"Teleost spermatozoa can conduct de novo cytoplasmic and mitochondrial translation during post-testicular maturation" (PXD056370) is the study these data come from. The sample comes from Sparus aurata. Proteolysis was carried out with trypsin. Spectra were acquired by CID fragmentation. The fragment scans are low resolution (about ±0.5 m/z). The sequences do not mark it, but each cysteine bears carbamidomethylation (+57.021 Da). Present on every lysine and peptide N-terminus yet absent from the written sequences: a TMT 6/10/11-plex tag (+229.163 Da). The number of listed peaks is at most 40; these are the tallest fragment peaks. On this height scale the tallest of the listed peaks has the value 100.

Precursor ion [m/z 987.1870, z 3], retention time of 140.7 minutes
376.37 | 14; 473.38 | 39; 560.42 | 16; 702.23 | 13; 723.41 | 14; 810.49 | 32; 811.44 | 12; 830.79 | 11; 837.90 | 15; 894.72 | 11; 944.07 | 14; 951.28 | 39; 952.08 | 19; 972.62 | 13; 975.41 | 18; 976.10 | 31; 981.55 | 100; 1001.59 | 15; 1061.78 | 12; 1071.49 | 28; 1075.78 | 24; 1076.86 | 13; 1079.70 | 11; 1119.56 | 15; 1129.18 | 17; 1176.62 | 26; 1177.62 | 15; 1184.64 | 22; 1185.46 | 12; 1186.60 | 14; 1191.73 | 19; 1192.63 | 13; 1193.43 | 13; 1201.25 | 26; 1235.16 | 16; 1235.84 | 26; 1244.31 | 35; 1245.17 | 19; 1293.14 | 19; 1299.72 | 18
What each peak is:
981.55,precursor-18^3
473.38,y2
1244.31,b20^2
810.49,y5
1071.49,b7
1176.62,y9
1075.78,b17^2
1184.64,b8
1191.73,b19-18^2
1299.72,b9
560.42,y3
1235.16,b20-18^2
1119.56,y8
1177.62,y9 M+1
376.37,y1
723.41,y4
972.62,b6
702.23,y11^2
811.44,y5 M+1
1185.46,b8 M+1
830.79,y13^2 or y20^3
Best hit: QIIEQMVIDEELLGDGHSYSPK
Confidence: confident, 99%
Modifications: only the fixed ones; Molecular formula: C125[13C]8H213N29[15N]2O42S; Backbone bonds with an ion: 12 of 21; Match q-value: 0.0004